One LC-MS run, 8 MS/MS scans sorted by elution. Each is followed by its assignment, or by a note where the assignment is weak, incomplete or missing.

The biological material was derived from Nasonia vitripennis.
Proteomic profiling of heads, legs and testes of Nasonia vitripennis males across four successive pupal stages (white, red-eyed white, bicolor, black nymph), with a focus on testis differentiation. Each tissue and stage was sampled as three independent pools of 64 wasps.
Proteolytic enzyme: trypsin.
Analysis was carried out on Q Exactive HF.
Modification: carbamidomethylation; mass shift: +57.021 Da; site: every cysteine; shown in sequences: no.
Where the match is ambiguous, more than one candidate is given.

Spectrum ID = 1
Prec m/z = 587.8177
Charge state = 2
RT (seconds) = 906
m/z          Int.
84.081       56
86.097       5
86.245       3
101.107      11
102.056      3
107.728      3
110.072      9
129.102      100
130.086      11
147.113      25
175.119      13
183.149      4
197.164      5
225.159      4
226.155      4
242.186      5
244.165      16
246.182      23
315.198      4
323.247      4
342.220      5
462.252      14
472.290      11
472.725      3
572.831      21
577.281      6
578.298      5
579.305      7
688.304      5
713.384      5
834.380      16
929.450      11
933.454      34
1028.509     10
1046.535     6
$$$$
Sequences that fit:
* KLVEQN[Deamidated]SEVK [0.99]
Calculated monoisotopic mass: 1173.6241 Da
Cleavages seen: 7 of 9
Protein match: Protein disulfide-isomerase (100121753, A0A7M7G6G1)
Protein positions: 71-80
Residues the ladder does not order: E4-Q5, S7-E8
What each peak is: 84.081: imm. K-NH3, 86.097: imm. L/I, 101.107: a1, 102.056: imm. E, 129.102: y1-H2O, 130.086: y1-NH3, 147.113: y1, 225.159: b2-NH3, 242.186: b2, 246.182: y2, 323.247: b3-H2O, 462.252: y4, 577.281: y5, 579.305: precursor-NH3++, 688.304: y6-NH3, 713.384: b6, 834.380: y7, 929.450: b8, 933.454: y8, 1028.509: b9, 1046.535: y9

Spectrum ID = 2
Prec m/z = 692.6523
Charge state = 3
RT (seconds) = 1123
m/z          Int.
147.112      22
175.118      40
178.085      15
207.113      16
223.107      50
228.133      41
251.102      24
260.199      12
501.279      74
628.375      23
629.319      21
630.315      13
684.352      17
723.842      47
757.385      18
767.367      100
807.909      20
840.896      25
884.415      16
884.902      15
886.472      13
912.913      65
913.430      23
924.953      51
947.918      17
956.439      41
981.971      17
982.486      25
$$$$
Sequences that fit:
* YSGSFSGSSQSNQKEPTQR via the M+1 peak [0.99]
Calculated monoisotopic mass: 2073.9352 Da
Cleavages seen: 10 of 18
Residues the ladder does not order: G7-N12, Q13-K14, P16-Q18
What each peak is: 175.118: y1, 223.107: a2, 251.102: b2, 501.279: y4, 630.315: y5, 723.842: y13++, 767.367: y14++, 840.896: y15++, 884.415: y16++, 886.472: y7, 912.913: y17++, 947.918: y18-NH3++, 956.439: y18++

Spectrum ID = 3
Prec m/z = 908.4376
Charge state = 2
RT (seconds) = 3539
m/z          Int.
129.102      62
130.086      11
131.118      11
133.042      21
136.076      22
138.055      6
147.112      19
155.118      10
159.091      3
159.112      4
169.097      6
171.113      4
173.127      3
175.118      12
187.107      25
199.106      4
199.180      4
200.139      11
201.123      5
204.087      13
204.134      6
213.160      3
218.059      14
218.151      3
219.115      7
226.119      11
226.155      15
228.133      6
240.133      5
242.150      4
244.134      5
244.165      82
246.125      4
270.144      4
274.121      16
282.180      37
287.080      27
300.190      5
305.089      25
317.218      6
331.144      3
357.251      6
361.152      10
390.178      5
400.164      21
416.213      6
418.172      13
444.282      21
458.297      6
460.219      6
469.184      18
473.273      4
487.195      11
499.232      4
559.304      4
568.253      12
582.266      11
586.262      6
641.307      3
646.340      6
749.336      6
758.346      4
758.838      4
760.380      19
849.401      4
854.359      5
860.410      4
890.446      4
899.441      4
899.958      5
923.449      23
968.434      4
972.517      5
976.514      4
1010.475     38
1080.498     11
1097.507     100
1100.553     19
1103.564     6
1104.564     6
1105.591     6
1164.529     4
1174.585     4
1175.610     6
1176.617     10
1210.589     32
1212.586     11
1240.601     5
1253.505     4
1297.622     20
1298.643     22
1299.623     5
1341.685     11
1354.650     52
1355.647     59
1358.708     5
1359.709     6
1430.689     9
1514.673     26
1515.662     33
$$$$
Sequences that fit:
* VSICGSISSYNSDSLPK via the M+2 peak [0.99]
Calculated monoisotopic mass: 1812.8564 Da
Cleavages seen: 15 of 16
Protein match: Prostaglandin reductase 1 (100120078, A0A7M7QSF5)
Protein positions: 275-291
Residues the ladder does not order: V1-S2
What each peak is: 129.102: y1-H2O, 130.086: y1-NH3, 133.042: imm. C(cam), 136.076: imm. Y, 147.112: y1, 159.112: a2, 169.097: b2-H2O, 173.127: SI-CO internal, 187.107: b2, 201.123: SI internal, 218.059: CG internal, 226.155: y2-H2O, 244.165: y2, 246.125: IC-CO internal, 274.121: IC internal, 282.180: b3-H2O, 287.080: CGS-H2O internal, 300.190: b3, 305.089: CGS internal, 331.144: ICG internal, 357.251: y3, 361.152: SIC internal, 418.172: SICG internal, 444.282: y4, 460.219: b4, 499.232: b5-H2O, 559.304: y5, 586.262: b6-H2O, 646.340: y6, 760.380: y7, 923.449: y8, 1010.475: y9, 1097.507: y10, 1210.589: y11, 1297.622: y12, 1354.650: y13, 1355.647: y13 M+1, 1514.673: y14

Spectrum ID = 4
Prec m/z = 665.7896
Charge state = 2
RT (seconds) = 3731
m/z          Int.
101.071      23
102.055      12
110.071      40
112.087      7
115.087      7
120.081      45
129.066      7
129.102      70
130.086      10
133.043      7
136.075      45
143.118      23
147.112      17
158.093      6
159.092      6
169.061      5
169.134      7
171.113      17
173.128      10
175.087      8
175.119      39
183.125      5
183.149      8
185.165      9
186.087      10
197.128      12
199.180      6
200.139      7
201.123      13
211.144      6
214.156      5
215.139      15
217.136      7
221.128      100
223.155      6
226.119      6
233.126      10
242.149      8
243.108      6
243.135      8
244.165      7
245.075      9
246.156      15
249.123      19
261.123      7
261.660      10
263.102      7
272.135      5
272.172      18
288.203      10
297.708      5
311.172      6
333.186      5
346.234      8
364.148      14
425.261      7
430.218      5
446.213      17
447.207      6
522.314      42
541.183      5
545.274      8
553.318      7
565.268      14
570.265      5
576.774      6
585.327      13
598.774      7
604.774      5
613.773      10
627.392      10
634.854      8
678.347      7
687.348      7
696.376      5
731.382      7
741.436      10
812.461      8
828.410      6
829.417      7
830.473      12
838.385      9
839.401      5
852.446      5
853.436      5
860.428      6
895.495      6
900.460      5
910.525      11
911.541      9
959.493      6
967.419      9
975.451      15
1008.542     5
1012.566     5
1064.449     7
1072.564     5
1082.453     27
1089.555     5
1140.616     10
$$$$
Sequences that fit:
* TFDECITW[Dioxidation]AR [0.90]
Calculated monoisotopic mass: 1329.5660 Da
Cleavages seen: 7 of 9
Protein match: E1 ubiquitin-activating enzyme (A0A7M7T829)
Protein positions: 698-707
Residues the ladder does not order: T1-F2, T7-W8
What each peak is: 102.055: imm. E, 112.087: imm. R-NH3, 120.081: imm. F, 133.043: imm. C(cam), 158.093: y1-NH3, 159.092: imm. W, 175.119: y1, 221.128: a2, 246.156: y2, 249.123: b2, 364.148: b3, 446.213: y3-H2O, 565.268: y4, 678.347: y5, 838.385: y6, 967.419: y7, 1064.449: y8-H2O, 1082.453: y8

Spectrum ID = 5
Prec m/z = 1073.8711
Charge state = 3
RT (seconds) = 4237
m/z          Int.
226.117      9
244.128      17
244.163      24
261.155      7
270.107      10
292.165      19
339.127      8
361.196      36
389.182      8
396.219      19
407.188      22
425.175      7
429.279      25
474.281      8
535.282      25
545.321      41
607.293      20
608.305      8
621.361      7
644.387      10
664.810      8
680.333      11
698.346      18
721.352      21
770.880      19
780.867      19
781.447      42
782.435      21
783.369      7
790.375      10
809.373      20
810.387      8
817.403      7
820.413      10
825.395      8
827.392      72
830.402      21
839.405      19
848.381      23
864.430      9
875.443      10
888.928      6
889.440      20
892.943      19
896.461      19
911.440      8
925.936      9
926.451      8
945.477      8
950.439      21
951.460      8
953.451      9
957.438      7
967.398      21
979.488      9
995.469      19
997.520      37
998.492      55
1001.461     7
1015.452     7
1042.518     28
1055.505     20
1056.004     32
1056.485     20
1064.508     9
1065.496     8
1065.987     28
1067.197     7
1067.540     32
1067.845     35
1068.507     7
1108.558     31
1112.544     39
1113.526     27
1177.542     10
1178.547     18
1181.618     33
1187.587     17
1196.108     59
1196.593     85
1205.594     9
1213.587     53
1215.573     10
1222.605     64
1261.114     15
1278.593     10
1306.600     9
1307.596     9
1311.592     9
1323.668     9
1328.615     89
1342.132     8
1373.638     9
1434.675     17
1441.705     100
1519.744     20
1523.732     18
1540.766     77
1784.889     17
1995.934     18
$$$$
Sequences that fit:
* DKYKYEPALNPDGSVVLDTDTDHVAIWR via the M+2 peak [0.99]
Calculated monoisotopic mass: 3216.5728 Da
Cleavages seen: 22 of 27
Protein match: NADP-dependent oxidoreductase domain-containing protein (100114086, A0A7M7GCF8)
Protein positions: 141-168
Residues the ladder does not order: D1-K2, P7-A8, P11-D12, G13-S14, W27-R28
What each peak is: 226.117: b2-H2O, 244.128: b2, 270.107: PDG internal, 292.165: KY internal, 361.196: y2, 389.182: b3-H2O, 396.219: PALN internal, 407.188: b3, 474.281: y3, 535.282: b4, 545.321: y4, 607.293: y10++, 644.387: y5, 664.810: y11++, 680.333: b5-H2O, 698.346: b5, 721.352: y12++, 770.880: y13++, 780.867: b14-H2O++, 781.447: y6, 809.373: b6-H2O, 820.413: y14++, 827.392: b6, 830.402: b15-H2O++, 839.405: b15++, 888.928: b16++, 896.461: y7, 945.477: b17++, 979.488: y8-H2O, 995.469: b8, 997.520: y8, 998.492: y18++, 1055.505: y19++, 1056.004: y19++ M+1, 1067.197: precursor-H2O+++, 1067.540: precursor-NH3+++, 1108.558: b9, 1112.544: y9, 1187.587: y22-NH3++, 1196.108: y22++, 1205.594: b10-NH3, 1213.587: y10, 1222.605: b10, 1278.593: b23-H2O++, 1311.592: y11-NH3, 1328.615: y11, 1342.132: y24++, 1434.675: b12, 1441.705: y12, 1523.732: y13-NH3, 1540.766: y13, 1995.934: y18

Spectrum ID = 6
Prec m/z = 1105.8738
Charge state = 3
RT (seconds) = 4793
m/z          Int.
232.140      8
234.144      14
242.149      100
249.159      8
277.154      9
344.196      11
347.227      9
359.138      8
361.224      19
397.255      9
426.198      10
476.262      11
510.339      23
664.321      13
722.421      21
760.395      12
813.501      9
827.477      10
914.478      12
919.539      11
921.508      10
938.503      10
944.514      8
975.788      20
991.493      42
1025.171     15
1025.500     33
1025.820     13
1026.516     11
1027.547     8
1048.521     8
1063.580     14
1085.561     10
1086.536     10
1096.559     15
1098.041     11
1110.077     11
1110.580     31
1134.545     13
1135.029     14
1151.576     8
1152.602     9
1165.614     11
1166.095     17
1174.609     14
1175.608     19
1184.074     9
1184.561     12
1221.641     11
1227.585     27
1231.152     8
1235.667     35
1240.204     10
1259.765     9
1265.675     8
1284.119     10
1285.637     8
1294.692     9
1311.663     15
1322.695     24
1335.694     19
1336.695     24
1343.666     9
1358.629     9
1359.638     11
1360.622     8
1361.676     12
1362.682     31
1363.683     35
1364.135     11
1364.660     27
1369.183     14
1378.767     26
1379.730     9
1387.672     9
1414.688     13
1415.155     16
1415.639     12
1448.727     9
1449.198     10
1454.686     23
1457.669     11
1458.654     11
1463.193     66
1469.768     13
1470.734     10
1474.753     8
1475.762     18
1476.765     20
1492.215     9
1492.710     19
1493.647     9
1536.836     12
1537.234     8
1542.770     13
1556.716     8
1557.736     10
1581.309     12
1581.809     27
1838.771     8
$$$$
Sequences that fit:
* GIAFPTCLSVNNCICHFSPISSEPDLHLK via the M+2 peak [0.99]
Calculated monoisotopic mass: 3312.5730 Da
Cleavages seen: 15 of 28
Residues the ladder does not order: G1-A3, N11-H16, P19-S21, S22-E23, P24-D25, H27-K29
What each peak is: 242.149: b3, 359.138: PTC internal, 397.255: y3, 510.339: y4, 722.421: y6, 938.503: y8, 1134.545: y19++, 1184.074: y20++, 1227.585: y21++, 1235.667: y11, 1284.119: y22++, 1322.695: y12, 1364.135: y23++, 1414.688: y24++, 1454.686: y25-NH3++, 1463.193: y25++, 1469.768: y13

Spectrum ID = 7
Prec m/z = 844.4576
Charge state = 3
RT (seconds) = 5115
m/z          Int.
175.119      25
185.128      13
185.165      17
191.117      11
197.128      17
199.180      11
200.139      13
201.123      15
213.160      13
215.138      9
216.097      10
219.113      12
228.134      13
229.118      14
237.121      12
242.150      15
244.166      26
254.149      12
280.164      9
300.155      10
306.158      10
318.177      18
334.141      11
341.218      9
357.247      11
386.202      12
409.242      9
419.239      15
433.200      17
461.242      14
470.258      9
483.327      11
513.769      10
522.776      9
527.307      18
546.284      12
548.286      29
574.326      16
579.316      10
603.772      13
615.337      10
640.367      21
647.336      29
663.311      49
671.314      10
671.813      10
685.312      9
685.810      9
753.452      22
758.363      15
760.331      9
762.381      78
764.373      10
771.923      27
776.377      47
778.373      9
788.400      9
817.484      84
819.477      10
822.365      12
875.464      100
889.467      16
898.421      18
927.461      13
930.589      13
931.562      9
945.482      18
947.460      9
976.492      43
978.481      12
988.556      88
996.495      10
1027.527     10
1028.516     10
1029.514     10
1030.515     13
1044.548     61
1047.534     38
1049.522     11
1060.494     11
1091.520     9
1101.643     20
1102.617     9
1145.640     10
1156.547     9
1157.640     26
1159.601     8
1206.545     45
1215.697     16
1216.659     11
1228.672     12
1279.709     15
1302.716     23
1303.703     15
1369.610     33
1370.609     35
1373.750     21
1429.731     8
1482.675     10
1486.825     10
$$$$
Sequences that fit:
* KQIINSCTVIASNLLLVDEIMR via the M+1 peak [0.98]
Calculated monoisotopic mass: 2529.3659 Da
Cleavages seen: 15 of 21
Protein match: T-complex protein 1 subunit zeta (100116924, A0A7M7G7V0)
Protein positions: 502-523
Residues the ladder does not order: K1-I4, N5-T8
What each peak is: 175.119: y1, 306.158: y2, 341.218: IIN internal, 386.202: IASN internal, 419.239: y3, 483.327: b4, 513.769: b9-H2O++, 522.776: b9++, 548.286: y4, 579.316: b10++, 663.311: y5, 762.381: y6, 771.923: b14++, 875.464: y7, 927.461: b8-H2O, 945.482: b8, 988.556: y8, 1027.527: b9-NH3, 1044.548: b9, 1101.643: y9, 1157.640: b10, 1215.697: y10, 1228.672: b11, 1302.716: y11, 1373.750: y12, 1429.731: b13, 1486.825: y13

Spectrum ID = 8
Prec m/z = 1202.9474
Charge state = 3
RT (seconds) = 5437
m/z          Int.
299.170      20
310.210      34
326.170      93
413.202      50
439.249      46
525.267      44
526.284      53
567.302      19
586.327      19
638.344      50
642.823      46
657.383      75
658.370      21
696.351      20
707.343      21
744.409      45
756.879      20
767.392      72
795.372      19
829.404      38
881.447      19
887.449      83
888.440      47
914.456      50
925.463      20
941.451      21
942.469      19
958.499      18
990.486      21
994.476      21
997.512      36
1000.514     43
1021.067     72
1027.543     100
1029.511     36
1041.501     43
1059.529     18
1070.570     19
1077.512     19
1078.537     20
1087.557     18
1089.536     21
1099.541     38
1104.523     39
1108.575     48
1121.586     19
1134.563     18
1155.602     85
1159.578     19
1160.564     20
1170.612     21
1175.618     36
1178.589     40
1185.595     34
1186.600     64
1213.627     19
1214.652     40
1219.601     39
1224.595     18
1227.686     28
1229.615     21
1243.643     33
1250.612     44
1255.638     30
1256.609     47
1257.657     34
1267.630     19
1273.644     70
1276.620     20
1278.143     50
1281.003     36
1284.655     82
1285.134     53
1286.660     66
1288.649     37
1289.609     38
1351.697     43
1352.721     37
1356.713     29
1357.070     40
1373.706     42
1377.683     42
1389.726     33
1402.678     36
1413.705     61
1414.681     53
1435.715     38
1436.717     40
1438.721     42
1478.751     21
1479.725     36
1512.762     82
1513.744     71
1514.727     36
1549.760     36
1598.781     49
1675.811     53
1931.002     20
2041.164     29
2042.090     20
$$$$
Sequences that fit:
* APEQVLEFLQEEVYPVLANYEGKDVSPVELSI via the M+2 peak [0.50]
* APEQVLEFLQEEVYPVLAN[Deamidated]YEGKDVSPVELSI via the M+1 peak [0.35]
Protein match: Adenylosuccinate lyase (100124133, A0A7M7LMV5)
Protein positions: 450-481
What each peak is for the first candidate: 299.170: LAN internal, 310.210: PVL internal, 326.170: PVE internal, 413.202: SPVE internal, 525.267: b5, 526.284: PVELS internal, 638.344: b6, 657.383: y6, 696.351: PEQVLE internal, 744.409: y7, 767.392: b7, 914.456: b8, 958.499: y9, 1027.543: b9, 1087.557: y20-H2O++, 1155.602: b10, 1255.638: y12-NH3, 1267.630: b11-NH3, 1284.655: b11, 1413.705: b12, 1435.715: y13, 1436.717: y13 M+1, 1512.762: b13, 1514.727: b27-NH3++, 1549.760: y14, 1675.811: b14